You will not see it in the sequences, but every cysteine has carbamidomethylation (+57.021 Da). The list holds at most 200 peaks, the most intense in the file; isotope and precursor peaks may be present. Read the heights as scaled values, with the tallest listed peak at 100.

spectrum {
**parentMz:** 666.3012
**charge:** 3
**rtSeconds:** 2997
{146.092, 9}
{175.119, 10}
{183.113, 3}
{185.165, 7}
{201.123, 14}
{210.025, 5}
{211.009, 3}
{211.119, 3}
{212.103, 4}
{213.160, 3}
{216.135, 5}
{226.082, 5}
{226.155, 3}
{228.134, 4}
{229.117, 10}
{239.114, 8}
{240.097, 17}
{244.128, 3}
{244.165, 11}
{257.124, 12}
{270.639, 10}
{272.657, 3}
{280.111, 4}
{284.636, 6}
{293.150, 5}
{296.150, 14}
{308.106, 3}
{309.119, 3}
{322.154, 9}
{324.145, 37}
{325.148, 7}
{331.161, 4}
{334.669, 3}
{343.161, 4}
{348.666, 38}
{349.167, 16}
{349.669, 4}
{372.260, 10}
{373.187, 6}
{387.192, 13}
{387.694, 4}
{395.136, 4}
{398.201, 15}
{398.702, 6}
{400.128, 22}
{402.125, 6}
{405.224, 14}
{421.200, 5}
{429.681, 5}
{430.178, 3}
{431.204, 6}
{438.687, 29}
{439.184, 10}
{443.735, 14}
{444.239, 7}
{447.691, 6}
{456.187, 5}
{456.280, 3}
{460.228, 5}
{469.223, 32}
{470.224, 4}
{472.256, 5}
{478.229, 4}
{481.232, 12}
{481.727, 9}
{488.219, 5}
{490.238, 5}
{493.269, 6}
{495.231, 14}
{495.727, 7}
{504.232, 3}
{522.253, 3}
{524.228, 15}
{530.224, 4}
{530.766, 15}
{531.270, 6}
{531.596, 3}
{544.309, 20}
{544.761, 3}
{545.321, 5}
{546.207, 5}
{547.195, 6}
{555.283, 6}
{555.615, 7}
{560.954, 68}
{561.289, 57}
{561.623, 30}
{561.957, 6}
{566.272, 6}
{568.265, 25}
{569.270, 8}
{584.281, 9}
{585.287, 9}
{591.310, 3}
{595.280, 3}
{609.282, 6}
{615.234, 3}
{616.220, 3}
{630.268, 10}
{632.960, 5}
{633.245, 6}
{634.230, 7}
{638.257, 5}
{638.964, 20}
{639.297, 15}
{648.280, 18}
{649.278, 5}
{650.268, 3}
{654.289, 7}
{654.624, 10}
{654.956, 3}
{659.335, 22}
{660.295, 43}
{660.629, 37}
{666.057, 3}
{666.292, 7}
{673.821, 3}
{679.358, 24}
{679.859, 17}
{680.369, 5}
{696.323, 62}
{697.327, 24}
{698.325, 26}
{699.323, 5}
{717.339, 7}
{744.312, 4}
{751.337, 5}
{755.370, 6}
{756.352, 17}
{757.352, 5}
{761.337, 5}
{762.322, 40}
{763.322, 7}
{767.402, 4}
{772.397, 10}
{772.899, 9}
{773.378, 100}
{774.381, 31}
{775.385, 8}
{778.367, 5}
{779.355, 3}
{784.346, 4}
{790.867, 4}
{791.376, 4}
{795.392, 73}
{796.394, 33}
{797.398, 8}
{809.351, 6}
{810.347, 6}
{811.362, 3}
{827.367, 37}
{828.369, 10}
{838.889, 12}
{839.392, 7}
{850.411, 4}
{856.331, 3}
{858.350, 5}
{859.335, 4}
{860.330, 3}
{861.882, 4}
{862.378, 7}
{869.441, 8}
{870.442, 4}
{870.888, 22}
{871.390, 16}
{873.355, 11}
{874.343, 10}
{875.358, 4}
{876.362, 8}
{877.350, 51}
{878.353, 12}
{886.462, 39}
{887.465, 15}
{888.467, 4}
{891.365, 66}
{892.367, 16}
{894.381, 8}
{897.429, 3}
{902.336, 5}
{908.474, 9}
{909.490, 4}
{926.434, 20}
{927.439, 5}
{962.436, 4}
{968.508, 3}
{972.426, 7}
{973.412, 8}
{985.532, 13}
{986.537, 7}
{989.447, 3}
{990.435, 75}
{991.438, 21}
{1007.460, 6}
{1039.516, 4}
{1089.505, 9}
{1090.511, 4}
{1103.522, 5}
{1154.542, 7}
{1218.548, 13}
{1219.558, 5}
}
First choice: QQCFSKDIVENYFM(+31.99)R
Reliability: highly likely, 90%
Alternatives: none in contention
Mass error: -0.1 ppm
Matched intensity: 32%
Backbone bonds with an ion: 11 of 14
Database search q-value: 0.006
Source protein: Transcription intermediary factor 1-beta (TRIM28, Q13263)
Location: 122-136
Marked peaks: {"175.12": "y1", "648.28": "y4", "762.32": "y5", "891.37": "y6", "990.44": "y7", "1103.52": "y8", "1218.55": "y9", "673.82": "y10++", "717.34": "y11++", "790.87": "y12++", "870.89": "y13++", "257.12": "b2", "779.36": "b6", "894.38": "b7", "447.69": "b7++", "1007.46": "b8", "504.23": "b8++", "630.27": "y4-H2O", "873.36": "y6-H2O", "874.34": "y6-NH3", "972.43": "y7-H2O", "973.41": "y7-NH3", "861.88": "y13-H2O++", "862.38": "y13-NH3++", "239.11": "b2-H2O", "240.10": "b2-NH3", "400.13": "b3-NH3", "546.21": "b4-H2O", "547.20": "b4-NH3", "633.25": "b5-H2O", "634.23": "b5-NH3", "761.34": "b6-H2O", "876.36": "b7-H2O", "877.35": "b7-NH3", "438.69": "b7-H2O++", "989.45": "b8-H2O", "495.23": "b8-H2O++", "1089.51": "b9-NH3", "544.76": "b9-H2O++", "609.28": "b10-H2O++", "660.30": "parent-H2O+++", "325.15": "int(VEN-H2O)", "331.16": "int(SKD)", "343.16": "int(VEN)", "395.14": "int(CFS)", "456.28": "int(KDIV)", "478.23": "int(FSKD)", "439.18": "b7-H2O++ isotope", "649.28": "y4 isotope", "660.63": "parent-H2O+++ isotope", "763.32": "y5 isotope", "791.38": "y12++ isotope", "871.39": "y13++ isotope", "878.35": "b7-NH3 isotope", "892.37": "y6 isotope", "991.44": "y7 isotope", "1090.51": "b9-NH3 isotope", "1219.56": "y9 isotope"}

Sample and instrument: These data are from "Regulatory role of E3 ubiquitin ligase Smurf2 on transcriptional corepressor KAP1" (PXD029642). Origin (species): Homo sapiens. The study asks how the E3 ubiquitin ligase SMURF2 binds, ubiquitinates and regulates the transcriptional corepressor KAP1. FLAG-KAP1 was co-expressed in HEK293T cells with wild-type SMURF2, catalytically inactive SMURF2 (CG) or an empty MYC vector. FLAG-KAP1 complexes were immunoprecipitated and analysed by mass spectrometry to define the KAP1 interactome and its ubiquitination. Sample conditions: strain: HEK293T; material: cells; genotype: FLAG-KAP1 overexpression. Digestion: trypsin. Mass spectrometer: Q Exactive. Fragmentation method: HCD.